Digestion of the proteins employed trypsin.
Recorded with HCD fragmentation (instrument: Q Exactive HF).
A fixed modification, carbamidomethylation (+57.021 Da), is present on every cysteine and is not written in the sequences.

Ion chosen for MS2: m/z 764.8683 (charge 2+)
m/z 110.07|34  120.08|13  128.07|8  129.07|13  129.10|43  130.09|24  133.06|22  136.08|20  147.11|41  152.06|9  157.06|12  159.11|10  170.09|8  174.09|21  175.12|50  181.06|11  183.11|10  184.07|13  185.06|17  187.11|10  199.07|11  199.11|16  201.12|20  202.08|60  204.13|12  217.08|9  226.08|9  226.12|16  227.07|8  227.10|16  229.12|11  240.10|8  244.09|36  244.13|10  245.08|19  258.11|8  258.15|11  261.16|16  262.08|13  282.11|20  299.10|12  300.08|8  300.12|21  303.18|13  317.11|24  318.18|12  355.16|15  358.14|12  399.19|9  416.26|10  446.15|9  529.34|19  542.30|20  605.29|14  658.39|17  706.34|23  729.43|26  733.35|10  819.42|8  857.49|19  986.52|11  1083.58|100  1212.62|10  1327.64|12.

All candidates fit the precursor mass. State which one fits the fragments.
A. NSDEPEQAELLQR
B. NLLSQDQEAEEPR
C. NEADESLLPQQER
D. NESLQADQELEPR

A, sequence NSDEPEQAELLQR.

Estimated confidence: 99%
Fragment annotation: 174.09 is a2, 175.12 is y1, 184.07 is b2-H2O, 185.06 is b2-NH3, 199.11 is internal-EP-CO, 202.08 is b2, 217.08 is internal-DE-CO, 227.07 is internal-DE-H2O, 227.10 is internal-EP, 240.10 is internal-EQ-H2O, 245.08 is internal-DE, 258.11 is internal-EQ, 299.10 is b3-H2O, 300.08 is b3-NH3, 303.18 is y2, 317.11 is b3, 355.16 is internal-PEQ, 416.26 is y3, 446.15 is b4, 529.34 is y4, 542.30 is y9++, 658.39 is y5, 729.43 is y6, 857.49 is y7, 986.52 is y8, 1083.58 is y9, 1212.62 is y10, 1327.64 is y11